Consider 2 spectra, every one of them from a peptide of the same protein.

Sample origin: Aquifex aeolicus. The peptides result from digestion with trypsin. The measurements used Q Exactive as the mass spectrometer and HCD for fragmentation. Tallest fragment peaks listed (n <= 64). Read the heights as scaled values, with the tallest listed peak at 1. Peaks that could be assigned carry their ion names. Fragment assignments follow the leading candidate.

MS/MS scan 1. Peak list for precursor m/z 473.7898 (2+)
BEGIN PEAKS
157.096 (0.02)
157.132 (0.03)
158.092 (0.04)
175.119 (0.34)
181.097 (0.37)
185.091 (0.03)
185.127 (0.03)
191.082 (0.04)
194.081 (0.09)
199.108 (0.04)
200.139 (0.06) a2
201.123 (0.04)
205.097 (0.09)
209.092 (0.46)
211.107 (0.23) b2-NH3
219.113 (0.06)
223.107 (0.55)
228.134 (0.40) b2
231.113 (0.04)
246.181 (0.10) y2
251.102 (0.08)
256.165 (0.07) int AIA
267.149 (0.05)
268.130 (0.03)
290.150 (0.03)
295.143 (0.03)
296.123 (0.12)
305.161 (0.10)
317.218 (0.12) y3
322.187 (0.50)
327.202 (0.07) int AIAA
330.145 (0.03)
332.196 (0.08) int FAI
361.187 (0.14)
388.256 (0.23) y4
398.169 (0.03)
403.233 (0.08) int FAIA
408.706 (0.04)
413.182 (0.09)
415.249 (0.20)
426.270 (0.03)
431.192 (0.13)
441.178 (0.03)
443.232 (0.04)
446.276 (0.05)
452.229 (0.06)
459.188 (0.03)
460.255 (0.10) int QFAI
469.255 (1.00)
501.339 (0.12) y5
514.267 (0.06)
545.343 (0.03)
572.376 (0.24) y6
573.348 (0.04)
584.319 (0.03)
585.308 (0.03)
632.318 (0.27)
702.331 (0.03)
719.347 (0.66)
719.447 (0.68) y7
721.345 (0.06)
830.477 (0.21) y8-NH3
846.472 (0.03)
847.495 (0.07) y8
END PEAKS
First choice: VQFAIAAVK (very high)

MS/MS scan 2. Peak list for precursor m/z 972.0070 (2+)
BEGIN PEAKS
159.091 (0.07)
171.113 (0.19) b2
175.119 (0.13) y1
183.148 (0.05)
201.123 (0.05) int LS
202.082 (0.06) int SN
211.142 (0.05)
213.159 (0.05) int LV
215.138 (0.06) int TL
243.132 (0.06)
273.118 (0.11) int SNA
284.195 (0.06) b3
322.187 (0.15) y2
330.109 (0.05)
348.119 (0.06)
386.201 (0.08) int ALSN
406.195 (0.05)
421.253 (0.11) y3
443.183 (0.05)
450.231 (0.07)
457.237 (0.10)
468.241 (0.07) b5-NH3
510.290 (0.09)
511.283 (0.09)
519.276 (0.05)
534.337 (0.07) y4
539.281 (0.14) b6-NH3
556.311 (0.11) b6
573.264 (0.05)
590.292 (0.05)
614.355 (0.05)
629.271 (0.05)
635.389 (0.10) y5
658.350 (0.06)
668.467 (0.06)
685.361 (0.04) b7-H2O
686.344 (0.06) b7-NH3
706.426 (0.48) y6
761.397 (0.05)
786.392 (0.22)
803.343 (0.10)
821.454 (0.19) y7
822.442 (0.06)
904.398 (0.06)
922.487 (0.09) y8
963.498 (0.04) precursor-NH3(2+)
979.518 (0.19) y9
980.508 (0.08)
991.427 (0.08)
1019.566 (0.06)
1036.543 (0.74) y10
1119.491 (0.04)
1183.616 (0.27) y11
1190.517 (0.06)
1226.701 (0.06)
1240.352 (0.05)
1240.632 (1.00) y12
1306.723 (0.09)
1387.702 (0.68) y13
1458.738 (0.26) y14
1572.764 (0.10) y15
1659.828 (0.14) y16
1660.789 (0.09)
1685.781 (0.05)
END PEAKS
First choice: VALSNAFGFGGTN(deam)ATLVFR (very high)

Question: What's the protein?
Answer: 3-oxoacyl-[acyl-carrier-protein] synthase 2 (fabF, O67612).

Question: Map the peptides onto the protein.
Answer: VQFAIAAVK (76-84), VALSNAFGFGGTNATLVFR (393-411).

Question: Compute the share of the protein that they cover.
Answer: 28 of 415 amino acid residues (7%).